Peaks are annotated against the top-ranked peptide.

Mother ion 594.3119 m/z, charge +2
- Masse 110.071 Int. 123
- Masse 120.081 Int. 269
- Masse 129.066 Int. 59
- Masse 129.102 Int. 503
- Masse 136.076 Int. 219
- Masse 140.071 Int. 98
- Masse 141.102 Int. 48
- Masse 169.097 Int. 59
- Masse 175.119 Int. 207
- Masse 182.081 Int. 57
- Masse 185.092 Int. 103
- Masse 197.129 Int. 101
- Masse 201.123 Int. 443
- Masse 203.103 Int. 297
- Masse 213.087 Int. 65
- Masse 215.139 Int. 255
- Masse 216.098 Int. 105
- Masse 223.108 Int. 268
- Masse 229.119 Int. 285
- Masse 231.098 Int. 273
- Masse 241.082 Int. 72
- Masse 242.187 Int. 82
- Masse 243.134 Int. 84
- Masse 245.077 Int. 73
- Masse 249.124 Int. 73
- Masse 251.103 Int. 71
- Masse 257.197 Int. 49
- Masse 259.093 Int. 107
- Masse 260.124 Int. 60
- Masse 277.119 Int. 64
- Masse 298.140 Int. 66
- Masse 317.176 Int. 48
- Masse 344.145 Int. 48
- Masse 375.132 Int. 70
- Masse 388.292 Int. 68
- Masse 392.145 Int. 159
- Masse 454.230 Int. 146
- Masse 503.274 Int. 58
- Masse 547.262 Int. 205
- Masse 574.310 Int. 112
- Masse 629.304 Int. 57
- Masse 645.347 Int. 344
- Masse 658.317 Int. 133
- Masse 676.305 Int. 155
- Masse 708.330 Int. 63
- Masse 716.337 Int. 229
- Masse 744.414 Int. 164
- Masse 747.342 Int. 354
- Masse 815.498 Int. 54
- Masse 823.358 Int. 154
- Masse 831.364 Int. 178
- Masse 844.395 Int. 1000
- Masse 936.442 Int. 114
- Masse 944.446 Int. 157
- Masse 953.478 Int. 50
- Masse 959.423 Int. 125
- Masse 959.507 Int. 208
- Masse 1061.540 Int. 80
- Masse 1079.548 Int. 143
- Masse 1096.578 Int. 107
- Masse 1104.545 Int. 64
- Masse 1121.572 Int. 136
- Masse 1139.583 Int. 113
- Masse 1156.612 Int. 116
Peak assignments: y4 503.274, y5 574.310, y6 645.347, y7 744.414, y9 959.507, b2 229.119, b3-18 298.140, a2 201.123
Best hit: VESQVAAARAW (prob. 0.99)
PTMs: none; Chemical formula: C52H82N16O16; Monoisotopic mass: 1186.6095 Da; Intensity explained: 17%; Protein: Lysine-specific demethylase 5A (KDM5A, P29375); Residues: 1043-1053; Precursor neutral mass: 1186.609 Da; Order not shown by the fragments: V1-E2, S3-Q4, A8-W11

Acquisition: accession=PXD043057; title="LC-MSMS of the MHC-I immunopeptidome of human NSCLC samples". Sample from Homo sapiens. Recorded for this sample: material: lung tumor tissue; clinical group: non-small cell lung carcinoma; extract: MHC class I immunoprecipitation (W6/32), eluted peptides. No protease step here; the peptides were measured undigested. Mass spectrometer: orbitrap.